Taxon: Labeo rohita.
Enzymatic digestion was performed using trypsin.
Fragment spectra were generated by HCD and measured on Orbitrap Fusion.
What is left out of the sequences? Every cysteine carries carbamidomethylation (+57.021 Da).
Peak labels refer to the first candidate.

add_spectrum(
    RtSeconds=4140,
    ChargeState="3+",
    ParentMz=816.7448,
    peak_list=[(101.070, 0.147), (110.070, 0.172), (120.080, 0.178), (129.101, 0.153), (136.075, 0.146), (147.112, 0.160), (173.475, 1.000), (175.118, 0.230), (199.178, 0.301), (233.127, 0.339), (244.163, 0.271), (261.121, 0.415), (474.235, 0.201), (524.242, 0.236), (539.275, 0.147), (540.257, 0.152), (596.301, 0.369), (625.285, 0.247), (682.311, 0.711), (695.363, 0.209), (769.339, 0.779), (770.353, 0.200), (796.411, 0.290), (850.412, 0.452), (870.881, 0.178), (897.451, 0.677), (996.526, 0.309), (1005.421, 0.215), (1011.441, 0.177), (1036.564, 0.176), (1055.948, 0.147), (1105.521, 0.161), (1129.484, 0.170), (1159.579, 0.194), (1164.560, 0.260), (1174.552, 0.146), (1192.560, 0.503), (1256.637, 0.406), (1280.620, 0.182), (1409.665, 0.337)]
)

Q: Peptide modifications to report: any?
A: No reportable modification.

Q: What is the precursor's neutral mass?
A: Multiplying (m/z − 1.00728) by 3 gives a neutral mass of 2447.213 Da.

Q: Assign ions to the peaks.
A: 147.112 is y1 +K, 539.275 is y5, 596.301 is y6 +G, 695.363 is y7 +V, 796.411 is y8 +T, 897.451 is y9 +T, 996.526 is y10 +V, 1159.579 is y11 +Y, 1256.637 is y12 +P, 850.412 is b7, 474.235 is b8 2+ +P, 1105.521 is b10 +AS, 1192.560 is b11 +S, 129.101 is y1-H2O, 1174.552 is b11-H2O, 1164.560 is a11, 120.080 is F immonium, 136.075 is Y immonium

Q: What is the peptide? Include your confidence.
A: NTFRPSFPASSPYVTTVGGTSFK, very high, 99%